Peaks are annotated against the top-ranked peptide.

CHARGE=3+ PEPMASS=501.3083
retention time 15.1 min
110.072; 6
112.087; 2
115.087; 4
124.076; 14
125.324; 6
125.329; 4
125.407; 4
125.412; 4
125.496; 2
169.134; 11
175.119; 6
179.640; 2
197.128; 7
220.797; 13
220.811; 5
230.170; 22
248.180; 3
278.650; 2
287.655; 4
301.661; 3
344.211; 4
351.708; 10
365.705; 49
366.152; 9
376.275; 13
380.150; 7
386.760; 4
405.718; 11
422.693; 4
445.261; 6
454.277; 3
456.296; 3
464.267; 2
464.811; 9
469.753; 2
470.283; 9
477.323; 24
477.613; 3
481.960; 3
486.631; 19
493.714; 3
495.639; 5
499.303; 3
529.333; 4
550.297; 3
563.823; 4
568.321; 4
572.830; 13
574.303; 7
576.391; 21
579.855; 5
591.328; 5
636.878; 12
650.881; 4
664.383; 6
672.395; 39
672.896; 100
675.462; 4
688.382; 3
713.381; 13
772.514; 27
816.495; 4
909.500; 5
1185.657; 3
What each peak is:
376.275 → y1 +K(tmt)
477.323 → y2 +T
576.391 → y3 +V
675.462 → y4 +V
772.514 → y5 +P
386.760 → y5^2+
464.811 → y6^2+ +R
529.333 → y7^2+ +E
579.855 → y8^2+ +T
344.211 → b1 +(tmt)-N
445.261 → b2 +T
574.303 → b3 +E
365.705 → b4^2+ +R
563.823 → b8^2+
456.296 → y6-NH3^2+
713.381 → b4-NH3
405.718 → b5-NH3^2+
909.500 → b6-NH3
112.087 → imm R-NH3
230.170 → cleaved tag
Peptide call: (tmt)-NTERPVVTK(tmt) 99%
Calculated monoisotopic mass: 1500.9030 Da; Explained intensity: 38%; Bonds covered: 8 of 8; Source protein: Probable membrane transporter protein (DQK91_18425, A0A6P1ZFU7); Taxon: Oceanidesulfovibrio marinus; Precursor neutral mass: 1500.903 Da; Residues whose order the peaks leave open: none

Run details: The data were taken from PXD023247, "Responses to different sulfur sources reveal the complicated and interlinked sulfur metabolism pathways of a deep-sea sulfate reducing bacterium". Sample species: Oceanidesulfovibrio marinus. Experimental condition: run type: fraction series; strain: CS1; material: cells. Digestion protease: trypsin. Precursors were fragmented using HCD; instrument: Q Exactive Plus.